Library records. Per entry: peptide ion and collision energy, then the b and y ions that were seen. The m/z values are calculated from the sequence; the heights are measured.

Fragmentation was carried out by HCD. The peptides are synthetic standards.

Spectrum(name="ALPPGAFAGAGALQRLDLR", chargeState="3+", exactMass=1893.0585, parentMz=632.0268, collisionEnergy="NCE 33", mass=np.array([175.119, 185.128, 288.203, 585.341, 620.860, 694.394, 729.912, 758.423, 806.950, 855.476]), I=np.array([4, 6, 100, 13, 15, 15, 12, 37, 81, 33]), annotation=["y1", "b2", "y2", "y11++", "y12++", "y13++", "y14++", "y15++", "y16++", "y17++"])

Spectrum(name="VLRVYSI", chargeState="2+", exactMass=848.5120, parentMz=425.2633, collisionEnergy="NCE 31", mass=np.array([132.102, 213.160, 219.134, 369.261, 468.329, 631.393, 637.367, 718.425, 750.451]), I=np.array([94, 9, 67, 52, 37, 100, 85, 92, 88]), annotation=["y1", "b2", "y2", "b3", "b4", "b5", "y5", "b6", "y6"])

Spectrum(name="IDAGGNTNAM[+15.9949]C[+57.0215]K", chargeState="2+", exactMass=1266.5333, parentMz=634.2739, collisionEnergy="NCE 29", mass=np.array([229.118, 300.155, 307.143, 357.177, 454.179, 484.700, 520.218, 525.216, 639.259, 740.307, 854.349, 911.371, 968.392, 1039.430, 1154.457]), I=np.array([100, 14, 21, 8, 25, 9, 26, 15, 22, 34, 17, 29, 52, 58, 42]), annotation=["b2", "b3", "y2", "b4", "y3", "y9++", "y10++", "y4", "y5", "y6", "y7", "y8", "y9", "y10", "y11"])

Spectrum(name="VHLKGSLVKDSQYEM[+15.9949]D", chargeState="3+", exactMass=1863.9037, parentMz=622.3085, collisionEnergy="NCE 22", mass=np.array([134.045, 237.135, 281.080, 350.219, 368.229, 410.123, 417.763, 478.314, 481.811, 539.324, 573.186, 582.840, 646.870, 728.401, 735.451, 792.923, 814.895, 834.520, 866.440, 903.304, 1031.399]), I=np.array([16, 11, 64, 4, 2, 12, 6, 2, 10, 6, 13, 6, 33, 40, 2, 100, 9, 9, 18, 2, 3]), annotation=["y1", "b2", "y2", "b3", "b7++", "y3", "b8++", "b4", "b9++", "b10++", "y4", "b11++", "b12++", "b13++", "b7", "b14++", "y14++", "b8", "b15++", "y7", "y8"])

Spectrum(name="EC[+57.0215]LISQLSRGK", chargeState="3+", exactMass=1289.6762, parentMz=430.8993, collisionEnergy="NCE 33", mass=np.array([147.113, 204.134, 224.137, 280.679, 290.081, 344.709, 360.235, 388.225, 403.165, 444.767, 447.267, 501.309, 516.249, 560.352, 581.324, 688.410, 775.442, 888.526]), I=np.array([3, 4, 3, 4, 15, 9, 5, 73, 9, 35, 57, 16, 2, 85, 4, 27, 100, 10]), annotation=["y1", "y2", "y4++", "y5++", "b2", "y6++", "y3", "y7++", "b3", "y8++", "y4", "y9++", "b4", "y5", "y10++", "y6", "y7", "y8"])

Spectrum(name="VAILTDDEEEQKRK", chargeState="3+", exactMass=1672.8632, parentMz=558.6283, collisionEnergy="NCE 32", mass=np.array([147.113, 171.113, 284.197, 303.214, 409.230, 431.309, 473.751, 531.265, 559.367, 588.778, 639.302, 688.410, 695.844, 752.386, 787.905, 817.453, 946.495, 1061.522, 1176.549, 1277.597, 1390.681]), I=np.array([3, 34, 12, 5, 2, 3, 7, 18, 5, 19, 100, 5, 95, 57, 31, 7, 6, 6, 9, 11, 2]), annotation=["y1", "b2", "b3", "y2", "y6++", "y3", "y7++", "y8++", "y4", "y9++", "y10++", "y5", "y11++", "y12++", "y13++", "y6", "y7", "y8", "y9", "y10", "y11"])

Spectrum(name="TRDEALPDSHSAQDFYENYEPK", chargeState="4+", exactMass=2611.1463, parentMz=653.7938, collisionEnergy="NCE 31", mass=np.array([147.113, 187.108, 244.166, 258.156, 287.135, 343.677, 373.208, 471.714, 502.226, 536.271, 561.762, 573.263, 605.278, 640.797, 650.314, 686.347, 704.826, 747.331, 762.340, 779.357, 790.337, 814.355, 835.874, 898.427, 917.406, 942.420, 963.911, 981.927, 985.458, 1038.948, 1089.489, 1122.517, 1204.516, 1209.549]), I=np.array([12, 1, 48, 1, 2, 2, 3, 3, 8, 8, 6, 41, 9, 4, 25, 39, 13, 1, 100, 34, 2, 2, 29, 11, 6, 22, 6, 3, 6, 2, 3, 3, 1, 2]), annotation=["y1", "y3++", "y2", "b2", "b5++", "b6++", "y3", "y7++", "b4", "y4", "b10++", "b5", "b11++", "b12++", "y5", "b6", "b13++", "y19+++", "b14++", "y6", "b20+++", "y13++", "b15++", "b8", "b16++", "y7", "y16++", "b17++", "b9", "b18++", "y8", "b10", "y9", "b11"])

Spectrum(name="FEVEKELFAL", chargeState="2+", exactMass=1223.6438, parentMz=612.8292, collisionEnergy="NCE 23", mass=np.array([132.102, 203.139, 277.118, 350.207, 376.187, 438.229, 463.292, 474.774, 505.229, 511.763, 539.295, 547.282, 592.334, 633.324, 720.429, 762.367, 849.472, 875.451, 948.540, 1022.519, 1077.583, 1093.556]), I=np.array([32, 60, 100, 13, 16, 2, 2, 7, 10, 16, 1, 35, 2, 3, 11, 5, 24, 22, 66, 42, 5, 27]), annotation=["y1", "y2", "b2", "y3", "b3", "b7++", "y4", "y8++", "b4", "b8++", "y9++", "b9++", "y5", "b5", "y6", "b6", "y7", "b7", "y8", "b8", "y9", "b9"])

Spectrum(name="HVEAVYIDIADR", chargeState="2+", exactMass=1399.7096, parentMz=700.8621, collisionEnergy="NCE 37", mass=np.array([175.119, 237.135, 290.146, 361.183, 366.177, 437.214, 474.267, 536.283, 589.294, 699.346, 702.378, 812.430, 865.441, 927.457, 964.510, 1035.547, 1164.589, 1263.658]), I=np.array([77, 100, 4, 10, 14, 25, 91, 12, 12, 4, 12, 1, 32, 3, 17, 31, 90, 29]), annotation=["y1", "b2", "y2", "y3", "b3", "b4", "y4", "b5", "y5", "b6", "y6", "b7", "y7", "b8", "y8", "y9", "y10", "y11"])

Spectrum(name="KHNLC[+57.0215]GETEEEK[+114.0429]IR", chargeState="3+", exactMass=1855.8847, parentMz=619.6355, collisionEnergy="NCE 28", mass=np.array([175.119, 266.161, 288.203, 394.717, 420.195, 470.719, 493.288, 509.762, 530.341, 535.240, 599.761, 653.319, 659.383, 664.283, 682.809, 785.352, 788.426, 796.373, 839.383, 841.894, 864.902, 917.469, 940.431, 1018.516, 1069.473]), I=np.array([22, 14, 26, 13, 42, 53, 14, 19, 39, 41, 32, 13, 72, 10, 16, 14, 100, 10, 36, 14, 39, 52, 20, 37, 14]), annotation=["y1", "b2", "y2", "y5++", "b7++", "b8++", "b4", "y7++", "y3", "b9++", "b10++", "b5", "y4", "b11++", "y10++", "b12++", "y5", "y12++", "b7", "b13++", "y13++", "y6", "b8", "y7", "b9"])

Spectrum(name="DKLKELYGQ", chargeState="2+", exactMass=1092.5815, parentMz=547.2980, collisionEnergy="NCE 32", mass=np.array([147.076, 204.098, 244.129, 357.213, 367.161, 474.263, 480.245, 485.308, 489.785, 614.351, 727.435, 737.383, 850.467, 890.498, 947.520]), I=np.array([100, 73, 56, 16, 19, 3, 6, 8, 10, 10, 20, 32, 42, 32, 24]), annotation=["y1", "y2", "b2", "b3", "y3", "b8++", "y4", "b4", "y8++", "b5", "b6", "y6", "y7", "b7", "b8"])